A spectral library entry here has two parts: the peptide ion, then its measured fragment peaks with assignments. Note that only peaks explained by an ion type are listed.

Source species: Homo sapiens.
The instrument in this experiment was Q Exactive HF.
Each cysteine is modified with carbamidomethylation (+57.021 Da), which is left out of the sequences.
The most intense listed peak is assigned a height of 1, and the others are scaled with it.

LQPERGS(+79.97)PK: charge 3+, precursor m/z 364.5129
112.09=0.30 [imm. R-17] 129.10=0.45 [y1-18] 130.09=0.06 [y1-17] 147.11=0.23 [y1] 225.12=0.19 [b2-17] 226.16=0.16 [y2-18] 242.15=0.17 [b2] 244.17=0.63 [y2]
376.71=1.00 [y7-98^2] 425.69=0.29 [y7^2] 440.23=0.05 [int PERG] 440.74=0.07 [y8-98^2] 526.31=0.04 [y5-98] 655.35=0.18 [y6-98]
Est. probability: 0.99